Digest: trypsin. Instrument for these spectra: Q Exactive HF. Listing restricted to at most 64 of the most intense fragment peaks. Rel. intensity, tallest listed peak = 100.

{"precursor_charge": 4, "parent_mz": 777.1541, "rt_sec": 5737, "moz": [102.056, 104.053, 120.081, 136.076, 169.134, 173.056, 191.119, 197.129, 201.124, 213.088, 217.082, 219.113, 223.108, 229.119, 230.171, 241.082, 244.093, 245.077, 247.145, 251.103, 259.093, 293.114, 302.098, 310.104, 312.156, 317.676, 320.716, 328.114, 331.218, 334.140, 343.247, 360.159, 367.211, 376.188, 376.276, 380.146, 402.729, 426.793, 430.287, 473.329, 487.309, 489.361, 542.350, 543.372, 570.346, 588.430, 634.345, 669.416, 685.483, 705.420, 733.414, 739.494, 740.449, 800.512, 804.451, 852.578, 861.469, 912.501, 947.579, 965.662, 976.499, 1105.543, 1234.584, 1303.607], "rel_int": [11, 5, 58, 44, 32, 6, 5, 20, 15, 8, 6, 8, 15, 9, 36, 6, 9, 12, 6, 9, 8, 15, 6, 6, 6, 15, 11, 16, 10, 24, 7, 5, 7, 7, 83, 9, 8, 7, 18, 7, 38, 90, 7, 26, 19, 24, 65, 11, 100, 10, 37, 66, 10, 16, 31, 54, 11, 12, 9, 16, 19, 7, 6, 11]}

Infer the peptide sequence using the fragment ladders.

A neutral mass of 3104.587 Da follows from the precursor at m/z 777.1541 with charge 4+.

y series read C-terminus first; origin at water plus a proton (19.018):
y1 376.276: +357.258 = K(+229.16)
y2 489.361: +113.085 = L/I
y3 588.430: +99.069 = V
y4 685.483: +97.053 = P
y5 800.512: +115.029 = D
y6 947.579: +147.067 = F
Step from the final y ion to the whole peptide (MH+): 2158.02 = a gap of unknown composition

Beginning at a proton (1.007), read the b ions from the N-terminus:
b1 331.218: +330.211 = T with the terminal +229.16
b2 430.287: +99.069 = V
b3 487.309: +57.022 = G
b4 634.345: +147.036 = M(+15.99)
b5 733.414: +99.069 = V
b6 804.451: +71.037 = A
b7 861.469: +57.018 = G
b8 976.499: +115.030 = D
b9 1105.543: +129.044 = E
b10 1234.584: +129.041 = E

Across the two ladders, b 1234.584 to the complement of y 947.579: 924.44 = a gap of unknown composition

These singly charged ions give only part of the sequence: (+229.16)-TVGM(+15.99)VAGDEE<924.44>FDPVLK(+229.16). L is written for L/I.

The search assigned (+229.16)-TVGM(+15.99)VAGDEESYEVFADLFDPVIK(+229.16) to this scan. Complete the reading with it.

SYEVFADL accounts for the 924.44 gap (calc. 924.423).
The whole peptide comes to 3104.567 Da, against 3104.587 measured.

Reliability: 0.99
Peak assignments: 102.056 imm(E), 104.053 imm(M), 120.081 imm(F), 136.076 imm(Y), 169.134 int PV-CO, 173.056 int GD, 191.119 int FA-CO, 197.129 int PV, 201.124 int EV-CO, 213.088 int DP, 217.082 int ES, 219.113 int FA, 223.108 int SY-CO, 229.119 int EV, 230.171 cleaved tag, 241.082 int EE-H2O, 244.093 int AGD, 245.077 int DE, 247.145 int VF, 251.103 int SY, 259.093 int EE, 293.114 int YE, 302.098 int GDE, 312.156 int DPV, 331.218 b1, 334.140 int FAD, 343.247 y4^2, 360.159 int FDP, 376.188 int EVF, 376.276 y1, 380.146 int ESY, 430.287 b2, 487.309 b3, 489.361 y2, 570.346 b4-CH4SO, 588.430 y3, 634.345 b4, 669.416 b5-CH4SO, 685.483 y4, 705.420 a5, 733.414 b5, 740.449 b6-CH4SO, 800.512 y5, 804.451 b6, 861.469 b7, 912.501 b8-CH4SO, 947.579 y6, 976.499 b8, 1105.543 b9, 1234.584 b10, 1303.607 b11-H2O